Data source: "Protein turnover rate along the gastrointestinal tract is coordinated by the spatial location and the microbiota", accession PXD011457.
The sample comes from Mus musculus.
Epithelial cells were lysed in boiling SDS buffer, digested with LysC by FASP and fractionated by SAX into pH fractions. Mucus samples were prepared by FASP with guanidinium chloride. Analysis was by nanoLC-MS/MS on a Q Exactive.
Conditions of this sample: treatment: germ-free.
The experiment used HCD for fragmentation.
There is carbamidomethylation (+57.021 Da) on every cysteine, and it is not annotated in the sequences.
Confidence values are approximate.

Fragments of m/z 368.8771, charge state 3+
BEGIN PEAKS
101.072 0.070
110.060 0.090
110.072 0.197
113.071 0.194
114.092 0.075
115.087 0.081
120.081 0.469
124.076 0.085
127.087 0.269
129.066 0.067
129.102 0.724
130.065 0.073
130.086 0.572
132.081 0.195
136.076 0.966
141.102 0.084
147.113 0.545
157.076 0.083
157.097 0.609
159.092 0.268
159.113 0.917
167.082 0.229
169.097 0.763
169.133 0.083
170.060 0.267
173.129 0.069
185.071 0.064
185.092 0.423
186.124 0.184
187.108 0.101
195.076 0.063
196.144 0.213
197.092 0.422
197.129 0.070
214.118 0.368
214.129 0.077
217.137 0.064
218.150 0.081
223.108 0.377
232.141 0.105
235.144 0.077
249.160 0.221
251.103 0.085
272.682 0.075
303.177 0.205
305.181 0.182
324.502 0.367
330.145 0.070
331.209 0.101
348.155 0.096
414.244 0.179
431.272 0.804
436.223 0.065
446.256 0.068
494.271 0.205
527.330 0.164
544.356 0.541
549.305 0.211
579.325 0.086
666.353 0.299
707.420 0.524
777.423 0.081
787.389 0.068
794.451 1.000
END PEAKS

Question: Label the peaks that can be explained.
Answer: 147.113 is y1 | 218.150 is y2 | 431.272 is y4 | 544.356 is y5 | 272.682 is y5^2 | 707.420 is y6 | 794.451 is y7 | 446.256 is y8^2 | 214.118 is b2 | 129.102 is y1-H2O | 130.086 is y1-NH3 | 414.244 is y4-NH3 | 527.330 is y5-NH3 | 777.423 is y7-NH3 | 494.271 is y9-H2O^2 | 197.092 is b2-NH3 | 186.124 is a2 | 157.097 is int(PS-CO) | 167.082 is int(PS-H2O) | 185.092 is int(PS) | 214.129 is int(GR) | 223.108 is int(SY-CO) | 251.103 is int(SY) | 330.145 is int(PSY-H2O) | 348.155 is int(PSY) | 136.076 is immonium Y

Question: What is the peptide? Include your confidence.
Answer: VNPSYIGRAK - 99%